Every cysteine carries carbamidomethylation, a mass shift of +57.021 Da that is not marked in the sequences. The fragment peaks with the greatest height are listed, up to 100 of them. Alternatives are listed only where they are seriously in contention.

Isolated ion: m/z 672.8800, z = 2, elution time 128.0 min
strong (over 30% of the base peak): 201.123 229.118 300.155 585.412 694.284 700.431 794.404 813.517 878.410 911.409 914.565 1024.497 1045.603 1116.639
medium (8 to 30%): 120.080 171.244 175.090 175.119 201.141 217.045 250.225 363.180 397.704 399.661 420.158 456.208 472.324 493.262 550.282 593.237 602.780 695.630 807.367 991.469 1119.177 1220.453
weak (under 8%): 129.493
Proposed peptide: VEAMTLDLALLR [almost certain, 99%]
PTMs: none | Elemental formula: C59H105N15O18S | Monoisotopic mass: 1343.7483 Da | Share of listed intensity explained: 51% | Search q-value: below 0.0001 | Taxon: Homo sapiens
Fragment ions: y1 +R 175.119; y4 +ALL 472.324; y5 +L 585.412; y6 +D 700.431; y7 +L 813.517; y8 +T 914.565; y9 +M 1045.603; y10 +A 1116.639; b2 +VE 229.118; b3 +A 300.155; a2 201.123
Probable second peptide in the scan: VAHM[Oxidation]MPDILLALTDDMGR/3 at m/z 672.33, with y3 363.180; y5 593.237; y6 694.284; y7 807.367; b8 911.409; b9 1024.497

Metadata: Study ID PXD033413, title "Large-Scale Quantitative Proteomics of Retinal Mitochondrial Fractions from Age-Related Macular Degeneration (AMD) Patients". The sample was prepared from Homo sapiens. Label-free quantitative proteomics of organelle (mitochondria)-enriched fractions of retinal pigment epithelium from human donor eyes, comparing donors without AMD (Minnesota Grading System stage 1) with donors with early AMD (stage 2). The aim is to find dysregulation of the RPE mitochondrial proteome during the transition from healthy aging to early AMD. Sample details: material: retinal pigment epithelium, organelle-enriched fraction; clinical group: early AMD (Minnesota Grading System stage 2). Protease used: trypsin. Measured on Orbitrap Fusion Lumos.